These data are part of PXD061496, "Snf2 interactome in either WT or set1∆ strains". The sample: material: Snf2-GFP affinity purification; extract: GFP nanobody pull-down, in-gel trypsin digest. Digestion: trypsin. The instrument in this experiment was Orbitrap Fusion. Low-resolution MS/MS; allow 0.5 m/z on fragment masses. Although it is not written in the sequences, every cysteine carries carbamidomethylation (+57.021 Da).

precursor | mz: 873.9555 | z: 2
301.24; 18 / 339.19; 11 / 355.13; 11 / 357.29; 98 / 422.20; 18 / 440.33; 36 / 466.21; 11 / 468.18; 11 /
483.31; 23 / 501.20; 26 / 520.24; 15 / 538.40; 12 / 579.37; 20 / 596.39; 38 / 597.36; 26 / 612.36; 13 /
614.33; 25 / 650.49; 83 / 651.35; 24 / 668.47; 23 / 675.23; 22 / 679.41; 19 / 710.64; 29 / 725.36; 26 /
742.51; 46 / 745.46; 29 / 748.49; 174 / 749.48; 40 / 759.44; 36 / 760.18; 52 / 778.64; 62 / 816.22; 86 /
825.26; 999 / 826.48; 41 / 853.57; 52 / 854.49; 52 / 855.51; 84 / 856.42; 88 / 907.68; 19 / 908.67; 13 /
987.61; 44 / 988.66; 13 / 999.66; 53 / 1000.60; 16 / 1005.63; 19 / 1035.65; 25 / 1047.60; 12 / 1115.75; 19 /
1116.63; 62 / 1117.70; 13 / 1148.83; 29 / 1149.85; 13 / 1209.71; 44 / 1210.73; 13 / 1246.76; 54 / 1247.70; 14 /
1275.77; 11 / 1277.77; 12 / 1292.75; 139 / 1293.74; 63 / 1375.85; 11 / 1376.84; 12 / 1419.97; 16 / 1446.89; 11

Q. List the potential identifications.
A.
* TQAAELQEKPLT[Phospho]PLK	almost certain

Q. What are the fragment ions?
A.
357.29  y3
440.33  y4-H3PO4
483.31  b5-H2O
501.20  b5
596.39  b6-H2O
614.33  b6
650.49  y6-H3PO4
710.64  y13-H3PO4++
725.36  b7-NH3
742.51  b7
748.49  y6
749.48  y6 isotope
759.44  y13++
778.64  y7-H3PO4
825.26  precursor-H3PO4++
853.57  b8-H2O
854.49  b8-NH3
907.68  y8-H3PO4
908.67  y8-H3PO4 isotope
987.61  y8-H2O
999.66  b9
1000.60  b9 isotope
1035.65  y9-H3PO4
1116.63  y9-NH3
1117.70  y9-NH3 isotope
1148.83  y10-H3PO4
1149.85  y10-H3PO4 isotope
1209.71  b11
1210.73  b11 isotope
1246.76  y10
1247.70  y10 isotope
1277.77  y11-H3PO4
1292.75  b12-H3PO4
1293.74  b12-H3PO4 isotope
1419.97  y13-H3PO4

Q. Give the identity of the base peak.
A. The ion precursor-H3PO4++ accounts for m/z 825.26: the whole peptide after loss of phosphoric acid.